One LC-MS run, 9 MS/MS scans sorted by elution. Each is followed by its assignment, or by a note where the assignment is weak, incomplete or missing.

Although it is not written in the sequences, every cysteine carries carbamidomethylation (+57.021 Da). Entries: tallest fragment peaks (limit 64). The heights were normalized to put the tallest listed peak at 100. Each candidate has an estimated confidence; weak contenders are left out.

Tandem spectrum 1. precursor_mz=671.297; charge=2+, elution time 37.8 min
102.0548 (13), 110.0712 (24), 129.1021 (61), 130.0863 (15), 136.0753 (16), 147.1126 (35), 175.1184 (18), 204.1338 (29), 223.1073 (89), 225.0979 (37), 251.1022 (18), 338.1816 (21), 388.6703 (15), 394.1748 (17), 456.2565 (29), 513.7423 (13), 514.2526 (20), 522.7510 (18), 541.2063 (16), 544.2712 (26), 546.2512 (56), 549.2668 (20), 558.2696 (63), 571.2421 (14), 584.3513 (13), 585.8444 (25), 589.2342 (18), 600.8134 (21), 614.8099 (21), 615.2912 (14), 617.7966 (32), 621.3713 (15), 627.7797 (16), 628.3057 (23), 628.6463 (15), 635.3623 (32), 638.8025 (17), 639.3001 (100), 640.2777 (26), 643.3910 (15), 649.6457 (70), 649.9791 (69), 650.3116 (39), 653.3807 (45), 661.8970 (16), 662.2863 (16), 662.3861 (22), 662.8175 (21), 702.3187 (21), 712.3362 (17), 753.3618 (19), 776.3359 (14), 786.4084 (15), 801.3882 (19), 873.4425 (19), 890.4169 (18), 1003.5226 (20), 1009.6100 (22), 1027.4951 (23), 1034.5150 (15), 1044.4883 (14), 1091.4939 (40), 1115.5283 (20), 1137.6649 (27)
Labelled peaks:
imm(H) 110.0712
y1-H2O 129.1021
y1-NH3 130.0863
imm(Y) 136.0753
y1 147.1126
a2 223.1073
b2 251.1022
int SHI 338.1816
y3 394.1748
y10-CH4SO²⁺ 514.2526
y4 541.2063
y10²⁺ 546.2512
b6 589.2342
y11²⁺ 627.7797
p-CH4SO²⁺ 639.3001
y5 640.2777
p-H2O²⁺ 662.2863
b7 702.3187
y6 753.3618
b8 801.3882
y7 890.4169
y10-CH4SO 1027.4951
y10 1091.4939
Possible peptides: {"SYGGSHIVM[+15.9949]SCK": "confident, 99%"}
Chemical formula: C55H88N16O19S2
Share of listed intensity explained: 41%
Measured neutral mass: 1340.579 Da

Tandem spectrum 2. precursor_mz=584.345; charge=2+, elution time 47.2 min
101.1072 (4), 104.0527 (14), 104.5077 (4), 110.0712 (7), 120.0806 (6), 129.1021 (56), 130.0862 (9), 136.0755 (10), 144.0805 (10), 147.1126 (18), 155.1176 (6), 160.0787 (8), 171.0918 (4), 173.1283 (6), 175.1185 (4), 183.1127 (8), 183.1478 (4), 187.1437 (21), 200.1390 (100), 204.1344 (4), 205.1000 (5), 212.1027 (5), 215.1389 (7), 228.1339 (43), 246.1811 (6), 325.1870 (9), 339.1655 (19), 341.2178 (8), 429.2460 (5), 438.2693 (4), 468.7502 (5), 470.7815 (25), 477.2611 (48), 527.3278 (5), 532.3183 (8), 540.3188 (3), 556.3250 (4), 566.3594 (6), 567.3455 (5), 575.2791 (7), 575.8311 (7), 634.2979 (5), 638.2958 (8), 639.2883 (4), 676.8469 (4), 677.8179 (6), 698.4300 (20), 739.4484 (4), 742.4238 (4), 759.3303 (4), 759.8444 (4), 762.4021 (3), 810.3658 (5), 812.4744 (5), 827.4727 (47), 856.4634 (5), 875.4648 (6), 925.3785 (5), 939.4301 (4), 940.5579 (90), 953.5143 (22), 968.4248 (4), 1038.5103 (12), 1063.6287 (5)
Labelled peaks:
imm(K) 101.1072
y1-H2O 129.1021
y1-NH3 130.0862
y1 147.1126
a2 200.1390
y2 204.1344
b2 228.1339
b3 341.2178
y4 429.2460
y8²⁺ 470.7815
y9²⁺ 527.3278
p-NH3²⁺ 575.8311
y6 698.4300
b6 739.4484
y7 827.4727
y8 940.5579
Possible peptides: {"NIIEIRPQGK": "confident, 99%"}
Chemical formula: C51H90N16O15
Share of listed intensity explained: 55%
Taxon: Bacteroides intestinalis
Measured neutral mass: 1166.675 Da

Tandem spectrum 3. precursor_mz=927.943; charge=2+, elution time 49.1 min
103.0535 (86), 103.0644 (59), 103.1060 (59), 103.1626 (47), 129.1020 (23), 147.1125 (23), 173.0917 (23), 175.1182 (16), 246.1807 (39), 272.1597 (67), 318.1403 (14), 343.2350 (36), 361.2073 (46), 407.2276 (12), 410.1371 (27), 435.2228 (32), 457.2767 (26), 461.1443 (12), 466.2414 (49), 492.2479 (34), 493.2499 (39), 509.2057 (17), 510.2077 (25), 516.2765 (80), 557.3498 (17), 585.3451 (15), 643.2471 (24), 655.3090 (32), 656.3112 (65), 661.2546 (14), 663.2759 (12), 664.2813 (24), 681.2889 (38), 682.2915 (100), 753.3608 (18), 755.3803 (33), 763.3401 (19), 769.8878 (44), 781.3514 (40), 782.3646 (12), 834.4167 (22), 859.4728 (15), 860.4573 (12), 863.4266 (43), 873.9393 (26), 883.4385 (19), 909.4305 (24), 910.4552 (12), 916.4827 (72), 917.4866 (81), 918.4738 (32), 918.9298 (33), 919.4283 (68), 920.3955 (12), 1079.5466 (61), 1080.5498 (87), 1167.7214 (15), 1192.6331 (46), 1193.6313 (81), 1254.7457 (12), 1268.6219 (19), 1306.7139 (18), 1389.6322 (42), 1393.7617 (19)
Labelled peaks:
y1 175.1182
y3 466.2414
y13²⁺ 769.8878
p-H2O²⁺ 918.9298
p-NH3²⁺ 919.4283
y11 1268.6219
b13 1389.6322
Possible peptides: {"NSDRNPALAATYDYQR": "probable, 90%"}
Chemical formula: C78H119N25O28
Share of listed intensity explained: 12%
Measured neutral mass: 1853.871 Da

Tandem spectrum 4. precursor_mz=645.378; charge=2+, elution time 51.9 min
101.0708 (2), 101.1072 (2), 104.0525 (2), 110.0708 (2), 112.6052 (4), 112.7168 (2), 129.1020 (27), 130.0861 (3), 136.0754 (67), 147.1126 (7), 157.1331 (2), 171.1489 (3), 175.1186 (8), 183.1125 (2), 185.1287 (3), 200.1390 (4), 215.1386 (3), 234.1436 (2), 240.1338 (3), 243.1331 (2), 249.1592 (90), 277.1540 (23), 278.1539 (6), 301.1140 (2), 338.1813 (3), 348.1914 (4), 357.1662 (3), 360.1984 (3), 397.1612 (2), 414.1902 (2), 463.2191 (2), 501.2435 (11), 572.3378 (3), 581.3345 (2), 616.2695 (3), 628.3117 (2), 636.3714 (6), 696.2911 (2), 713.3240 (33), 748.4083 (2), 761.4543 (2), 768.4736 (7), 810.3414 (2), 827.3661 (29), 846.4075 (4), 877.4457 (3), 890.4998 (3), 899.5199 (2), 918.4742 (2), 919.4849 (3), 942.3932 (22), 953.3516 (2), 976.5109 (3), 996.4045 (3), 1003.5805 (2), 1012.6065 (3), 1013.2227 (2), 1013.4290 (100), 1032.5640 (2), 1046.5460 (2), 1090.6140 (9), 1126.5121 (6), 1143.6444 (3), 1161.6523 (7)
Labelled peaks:
a1 101.1072
imm(M) 104.0525
y1-H2O 129.1020
y1-NH3 130.0861
y1 147.1126
b2-NH3 183.1125
b2 200.1390
y2 278.1539
y10²⁺ 581.3345
p-H2O²⁺ 636.3714
y6 761.4543
y7 890.4998
b8 899.5199
y8 1003.5805
b9 1012.6065
y9 1090.6140
b10 1143.6444
y10 1161.6523
Possible peptides: {"KASLEIEKLMK": "likely, 65%", "KASLELEKLMK": "unlikely, 20%"}
These differ only by I and L, which have the same mass.
Measured neutral mass: 1288.741 Da
Looks chimeric with: YIADNPDYYR, 2+, precursor 645.29. Ions: y1 175.1186, b2 277.1540, y2 338.1813, b3 348.1914, b4 463.2191, y3 501.2435, y4 616.2695, y5 713.3240, y6 827.3661, y7 942.3932, y8 1013.4290, y9 1126.5121

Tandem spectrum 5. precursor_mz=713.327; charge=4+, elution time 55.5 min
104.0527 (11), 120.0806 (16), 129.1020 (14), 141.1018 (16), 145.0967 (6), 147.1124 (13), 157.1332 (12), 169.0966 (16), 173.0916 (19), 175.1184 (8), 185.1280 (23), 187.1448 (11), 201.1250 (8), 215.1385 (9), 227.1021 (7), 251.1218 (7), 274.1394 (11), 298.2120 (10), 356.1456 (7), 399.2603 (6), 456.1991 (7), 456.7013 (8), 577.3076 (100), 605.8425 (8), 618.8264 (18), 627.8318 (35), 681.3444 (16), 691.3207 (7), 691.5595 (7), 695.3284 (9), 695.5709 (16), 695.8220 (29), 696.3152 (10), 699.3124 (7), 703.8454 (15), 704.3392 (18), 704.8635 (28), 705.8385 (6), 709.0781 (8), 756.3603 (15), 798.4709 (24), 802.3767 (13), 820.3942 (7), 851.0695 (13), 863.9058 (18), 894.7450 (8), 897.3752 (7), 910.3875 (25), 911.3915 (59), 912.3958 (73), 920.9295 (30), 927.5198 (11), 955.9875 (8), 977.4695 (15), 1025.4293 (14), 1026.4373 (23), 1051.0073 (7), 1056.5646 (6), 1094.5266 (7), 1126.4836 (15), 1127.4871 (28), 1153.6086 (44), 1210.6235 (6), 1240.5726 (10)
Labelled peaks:
imm(M) 104.0527
imm(F) 120.0806
y1-H2O 129.1020
a2 141.1018
y1 147.1124
b2 169.0966
y24⁴⁺ 695.5709
y24⁴⁺ iso1 695.8220
y12²⁺ 705.8385
p-NH3⁴⁺ 709.0781
y13²⁺ 756.3603
y14²⁺ 820.3942
y22³⁺ 851.0695
y15²⁺ 863.9058
y23³⁺ 894.7450
b8 897.3752
y16²⁺ 920.9295
y17²⁺ 977.4695
y18²⁺ 1051.0073
y19²⁺ 1094.5266
Possible peptides: {"APMFDTSFINSQTSHDRNPDAKNEK": "probable, 90%"}
Chemical formula: C120H184N36O43S
Share of listed intensity explained: 25%
Measured neutral mass: 2849.279 Da

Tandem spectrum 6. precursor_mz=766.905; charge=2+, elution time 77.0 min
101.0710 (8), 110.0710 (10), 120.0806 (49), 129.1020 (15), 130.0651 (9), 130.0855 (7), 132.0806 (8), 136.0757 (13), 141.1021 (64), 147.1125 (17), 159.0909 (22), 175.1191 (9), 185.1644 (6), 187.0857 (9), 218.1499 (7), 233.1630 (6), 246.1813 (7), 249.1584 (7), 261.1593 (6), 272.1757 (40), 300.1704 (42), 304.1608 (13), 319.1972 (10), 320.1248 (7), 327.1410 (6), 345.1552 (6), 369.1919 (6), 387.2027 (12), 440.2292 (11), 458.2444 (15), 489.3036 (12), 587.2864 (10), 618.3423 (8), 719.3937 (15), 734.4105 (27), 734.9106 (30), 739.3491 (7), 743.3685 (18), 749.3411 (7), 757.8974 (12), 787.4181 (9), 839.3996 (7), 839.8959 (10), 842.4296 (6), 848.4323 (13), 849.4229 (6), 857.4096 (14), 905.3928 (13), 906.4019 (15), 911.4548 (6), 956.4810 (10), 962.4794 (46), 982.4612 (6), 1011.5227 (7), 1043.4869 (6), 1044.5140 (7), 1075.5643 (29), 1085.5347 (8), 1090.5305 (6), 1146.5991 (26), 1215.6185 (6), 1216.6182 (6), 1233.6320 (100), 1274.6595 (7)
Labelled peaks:
y1-H2O 129.1020
y1-NH3 130.0855
y1 147.1125
imm(W) 159.0909
y2 218.1499
a2 272.1757
b2 300.1704
y3 319.1972
int WSA 345.1552
b3-H2O 369.1919
b3 387.2027
b4-H2O 440.2292
b4 458.2444
y5 489.3036
y6 618.3423
y7 719.3937
p-H2O²⁺ 757.8974
y8 848.4323
y9 962.4794
y10 1075.5643
y11 1146.5991
y12-H2O 1215.6185
y12-H2O iso1 1216.6182
y12 1233.6320
Possible peptides: {"IWSALNETEGLTAK": "confident, 99%"}
Chemical formula: C68H109N17O23
Share of listed intensity explained: 50%
Taxon: Bacteroides intestinalis
Measured neutral mass: 1531.795 Da

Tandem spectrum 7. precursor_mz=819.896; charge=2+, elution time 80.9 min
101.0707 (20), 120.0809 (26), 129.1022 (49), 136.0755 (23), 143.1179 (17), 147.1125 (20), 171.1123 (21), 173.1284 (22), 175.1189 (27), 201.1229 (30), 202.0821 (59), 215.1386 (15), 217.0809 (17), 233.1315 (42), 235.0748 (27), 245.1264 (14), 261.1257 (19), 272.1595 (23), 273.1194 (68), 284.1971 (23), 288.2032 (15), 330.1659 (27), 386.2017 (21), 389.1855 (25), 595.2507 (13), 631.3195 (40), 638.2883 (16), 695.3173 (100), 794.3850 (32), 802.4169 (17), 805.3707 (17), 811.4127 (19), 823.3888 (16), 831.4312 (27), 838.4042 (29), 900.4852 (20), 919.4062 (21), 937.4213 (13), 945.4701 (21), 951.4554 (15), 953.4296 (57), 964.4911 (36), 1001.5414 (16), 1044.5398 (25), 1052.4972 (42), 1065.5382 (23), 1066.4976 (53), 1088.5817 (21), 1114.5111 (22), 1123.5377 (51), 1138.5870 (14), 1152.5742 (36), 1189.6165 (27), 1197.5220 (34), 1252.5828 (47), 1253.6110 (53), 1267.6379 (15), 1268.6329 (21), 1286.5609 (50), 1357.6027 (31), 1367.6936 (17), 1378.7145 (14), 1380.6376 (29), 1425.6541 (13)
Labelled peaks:
imm(F) 120.0809
y1-H2O 129.1022
y1 147.1125
b2 235.0748
b5 595.2507
y7 831.4312
y8 945.4701
y9 1044.5398
Possible peptides: {"SM[+15.9949]FNVVNPDMIVEK": "probable, 90%"}
Chemical formula: C71H115N17O23S2
Share of listed intensity explained: 11%
Measured neutral mass: 1637.777 Da
Looks chimeric with: M[+15.9949]LQEAVDSLFDNSR, 2+, precursor 820.88. Ions: y1 175.1189, b2 261.1257, b3 389.1855, y5 638.2883, y7 838.4042, y8 953.4296, y9 1052.4972, y10 1123.5377, y11 1252.5828, y12 1380.6376

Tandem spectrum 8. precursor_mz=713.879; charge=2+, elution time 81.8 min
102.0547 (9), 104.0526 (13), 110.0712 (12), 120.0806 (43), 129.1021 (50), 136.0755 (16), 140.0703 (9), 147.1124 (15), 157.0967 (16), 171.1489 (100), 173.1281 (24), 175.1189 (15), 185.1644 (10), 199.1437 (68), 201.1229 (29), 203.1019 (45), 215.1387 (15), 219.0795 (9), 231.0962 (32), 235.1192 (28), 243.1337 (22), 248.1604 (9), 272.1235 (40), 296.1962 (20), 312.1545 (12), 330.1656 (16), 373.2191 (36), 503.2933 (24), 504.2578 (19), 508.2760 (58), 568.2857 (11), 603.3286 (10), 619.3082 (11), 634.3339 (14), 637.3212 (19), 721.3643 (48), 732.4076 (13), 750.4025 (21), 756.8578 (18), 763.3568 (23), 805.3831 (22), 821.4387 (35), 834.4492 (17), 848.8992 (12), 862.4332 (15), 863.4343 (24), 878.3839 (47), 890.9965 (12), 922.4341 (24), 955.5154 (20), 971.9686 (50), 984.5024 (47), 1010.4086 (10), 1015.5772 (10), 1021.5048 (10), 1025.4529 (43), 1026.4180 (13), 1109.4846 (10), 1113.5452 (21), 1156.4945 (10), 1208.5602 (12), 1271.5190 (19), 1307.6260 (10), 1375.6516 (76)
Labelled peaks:
imm(E) 102.0547
y1-H2O 129.1021
imm(Y) 136.0755
y1 147.1124
a2 173.1281
b2 201.1229
y2 248.1604
b3-H2O 296.1962
int SLE-H2O 312.1545
int SLE 330.1656
y4 508.2760
y5-H2O 619.3082
y5 637.3212
y6 750.4025
y7 821.4387
y8 984.5024
y9 1113.5452
Possible peptides: {"LSLEYAIEPYTK": "confident, 99%"}
Chemical formula: C67H103N13O21
Share of listed intensity explained: 26%
Measured neutral mass: 1425.743 Da
Looks chimeric with: GVDMFDCVMPTR, 2+, precursor 714.31. Ions: b2 157.0967, y1 175.1189, b3 272.1235, y3 373.2191, y4 504.2578, y5 603.3286, y6 763.3568, y7 878.3839, y8 1025.4529, y9 1156.4945, y10 1271.5190

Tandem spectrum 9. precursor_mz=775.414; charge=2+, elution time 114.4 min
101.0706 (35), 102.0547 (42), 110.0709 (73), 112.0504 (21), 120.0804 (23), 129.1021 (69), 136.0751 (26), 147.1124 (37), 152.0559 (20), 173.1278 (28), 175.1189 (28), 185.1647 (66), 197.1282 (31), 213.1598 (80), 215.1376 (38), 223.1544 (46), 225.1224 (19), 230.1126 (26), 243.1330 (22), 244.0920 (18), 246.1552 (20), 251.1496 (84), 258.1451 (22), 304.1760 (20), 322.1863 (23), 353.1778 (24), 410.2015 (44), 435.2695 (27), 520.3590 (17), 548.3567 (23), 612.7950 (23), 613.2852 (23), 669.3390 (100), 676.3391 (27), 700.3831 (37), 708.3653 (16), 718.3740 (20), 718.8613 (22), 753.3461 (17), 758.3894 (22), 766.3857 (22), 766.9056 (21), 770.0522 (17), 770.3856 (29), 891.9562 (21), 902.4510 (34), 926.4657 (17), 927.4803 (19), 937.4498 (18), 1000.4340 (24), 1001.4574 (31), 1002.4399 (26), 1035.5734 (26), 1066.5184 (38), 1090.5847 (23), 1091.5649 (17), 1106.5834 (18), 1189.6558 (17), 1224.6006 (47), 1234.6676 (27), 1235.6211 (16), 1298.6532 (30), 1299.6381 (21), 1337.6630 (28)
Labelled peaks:
imm(E) 102.0547
imm(F) 120.0804
y1 175.1189
a2 185.1647
b2 213.1598
int VGT 258.1451
y11²⁺ 612.7950
y12²⁺ 669.3390
y6 708.3653
y13²⁺ 718.8613
p-NH3²⁺ 766.9056
y9 1066.5184
y11 1224.6006
y12 1337.6630
Possible peptides: {"LVLSADDKEFVGTR": "probable, 90%"}
Chemical formula: C68H112N18O23
Share of listed intensity explained: 29%
Measured neutral mass: 1548.813 Da

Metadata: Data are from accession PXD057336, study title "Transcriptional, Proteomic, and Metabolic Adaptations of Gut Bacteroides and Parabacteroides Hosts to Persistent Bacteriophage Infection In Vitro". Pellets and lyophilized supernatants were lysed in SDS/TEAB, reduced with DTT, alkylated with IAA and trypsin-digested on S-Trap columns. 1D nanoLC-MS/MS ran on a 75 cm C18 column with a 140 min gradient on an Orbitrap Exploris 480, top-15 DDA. The protein sample was treated with trypsin for digestion. The measurements used Orbitrap Exploris 480 as the mass spectrometer and HCD for fragmentation.